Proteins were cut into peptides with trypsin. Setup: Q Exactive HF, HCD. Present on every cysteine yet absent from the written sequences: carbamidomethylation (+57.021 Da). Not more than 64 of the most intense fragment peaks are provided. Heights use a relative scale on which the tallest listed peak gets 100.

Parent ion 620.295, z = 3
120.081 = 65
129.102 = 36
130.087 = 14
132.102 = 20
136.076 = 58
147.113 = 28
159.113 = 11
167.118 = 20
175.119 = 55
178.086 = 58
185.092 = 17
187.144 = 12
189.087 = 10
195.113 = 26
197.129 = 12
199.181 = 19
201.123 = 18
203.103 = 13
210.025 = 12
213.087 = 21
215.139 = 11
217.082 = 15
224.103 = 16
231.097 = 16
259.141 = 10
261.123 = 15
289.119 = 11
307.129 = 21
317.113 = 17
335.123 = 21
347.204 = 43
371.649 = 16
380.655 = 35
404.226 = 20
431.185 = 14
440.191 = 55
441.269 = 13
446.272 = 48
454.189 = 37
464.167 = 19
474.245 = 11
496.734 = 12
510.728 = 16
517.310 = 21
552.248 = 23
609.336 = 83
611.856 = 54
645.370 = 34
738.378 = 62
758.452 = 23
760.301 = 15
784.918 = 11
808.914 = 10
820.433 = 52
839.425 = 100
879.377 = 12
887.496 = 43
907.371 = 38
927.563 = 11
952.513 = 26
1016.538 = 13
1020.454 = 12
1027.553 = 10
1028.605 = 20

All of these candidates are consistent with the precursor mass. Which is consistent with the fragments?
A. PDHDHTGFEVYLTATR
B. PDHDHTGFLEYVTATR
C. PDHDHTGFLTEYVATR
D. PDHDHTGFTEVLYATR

Selected: C, PDHDHTGFLTEYVATR. Compare the matched b and y ions: 8 for A, 11 for B, 14 for C and 8 for D.

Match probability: 99%
What each peak is:
y7 839.425
y5 609.336
F immonium 120.081
y6 738.378
Y immonium 136.076
y1 175.119
y4 446.272
y3 347.204
b8 907.371
b8^2 454.189
b7^2 380.655
y8 952.513
b10-H2O^2 552.248
b2 213.087
a2 185.092
b9^2 510.728
int TE 231.097
b7-H2O^2 371.649
b7 760.301
int TE-CO 203.103
a8 879.377
int LT-CO 187.144
b9 1020.454
int LT-H2O 197.129
int LT 215.139
y2-NH3 259.141